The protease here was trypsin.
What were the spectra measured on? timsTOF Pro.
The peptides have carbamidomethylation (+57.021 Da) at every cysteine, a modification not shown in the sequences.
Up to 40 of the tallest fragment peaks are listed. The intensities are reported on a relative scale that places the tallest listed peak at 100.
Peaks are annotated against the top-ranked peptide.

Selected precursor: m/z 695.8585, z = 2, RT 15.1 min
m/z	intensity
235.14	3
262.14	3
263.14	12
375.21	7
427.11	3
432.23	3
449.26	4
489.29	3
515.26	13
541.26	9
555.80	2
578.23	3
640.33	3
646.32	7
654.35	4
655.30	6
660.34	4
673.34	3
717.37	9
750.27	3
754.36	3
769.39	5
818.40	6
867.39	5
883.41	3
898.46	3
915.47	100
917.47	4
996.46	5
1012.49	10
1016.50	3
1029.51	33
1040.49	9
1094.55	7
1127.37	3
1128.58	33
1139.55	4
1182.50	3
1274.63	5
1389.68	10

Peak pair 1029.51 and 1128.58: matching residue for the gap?
That is a gap of 99.07, so it matches valine (V) (residue mass 99.07).

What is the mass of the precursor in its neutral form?
(m/z − 1.00728) × 2 = 1389.702 Da.

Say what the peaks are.
262.14 (y2) | 717.37 (y6) | 915.47 (y8) | 1029.51 (y9) | 515.26 (y9(2+)) | 1128.58 (y10) | 646.32 (y11(2+)) | 263.14 (b2) | 1016.50 (b9) | 1012.49 (y9-NH3) | 1274.63 (y11-NH3) | 235.14 (a2) | 541.26 (PTNEV internal)

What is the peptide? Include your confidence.
VYVNPTNEVIDK
Posterior probability: 99%
Other candidates: none close

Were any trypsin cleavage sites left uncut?
It has none.

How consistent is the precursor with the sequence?
The calculated m/z comes out at 695.8643, for an error of -8.3 ppm.

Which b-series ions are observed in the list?
b2 and b9.

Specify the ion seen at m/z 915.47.
The peak at m/z 915.47 belongs to y8, i.e. the last 8 residues (PTNEVIDK), charge 1+.